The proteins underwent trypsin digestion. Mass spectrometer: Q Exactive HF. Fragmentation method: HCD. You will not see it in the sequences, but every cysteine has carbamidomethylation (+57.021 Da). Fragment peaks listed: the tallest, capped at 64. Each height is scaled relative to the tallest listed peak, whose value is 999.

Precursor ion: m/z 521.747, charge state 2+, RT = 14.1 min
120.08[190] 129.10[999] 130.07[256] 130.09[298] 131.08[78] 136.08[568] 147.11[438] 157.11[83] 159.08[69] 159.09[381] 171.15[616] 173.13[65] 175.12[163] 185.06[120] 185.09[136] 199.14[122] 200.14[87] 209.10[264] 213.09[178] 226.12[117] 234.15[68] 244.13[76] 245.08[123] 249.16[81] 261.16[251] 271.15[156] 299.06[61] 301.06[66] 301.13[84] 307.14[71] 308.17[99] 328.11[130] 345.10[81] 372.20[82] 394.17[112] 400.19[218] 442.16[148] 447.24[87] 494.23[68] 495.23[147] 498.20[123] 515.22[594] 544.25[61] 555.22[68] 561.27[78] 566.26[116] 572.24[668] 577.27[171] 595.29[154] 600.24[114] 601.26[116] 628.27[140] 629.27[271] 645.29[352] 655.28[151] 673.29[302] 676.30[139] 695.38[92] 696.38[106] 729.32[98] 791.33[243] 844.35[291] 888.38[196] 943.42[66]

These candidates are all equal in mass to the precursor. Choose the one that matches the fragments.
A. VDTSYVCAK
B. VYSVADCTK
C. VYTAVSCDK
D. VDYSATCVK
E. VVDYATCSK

The peptide is VVDYATCSK (E). b and y ions matched in the spectrum: 2 for A, 2 for B, 2 for C, 2 for D and 9 for E.

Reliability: firm, 99%
Peak assignments:
- y(1)-H2O, 129.10
- y(1)-NH3, 130.09
- immonium Y, 136.08
- y(1), 147.11
- a(2), 171.15
- b(2), 199.14
- y(2), 234.15
- y(3), 394.17
- y(4), 495.23
- y(5), 566.26
- y(6), 729.32
- b(7)-H2O, 791.33
- y(7), 844.35
- y(8), 943.42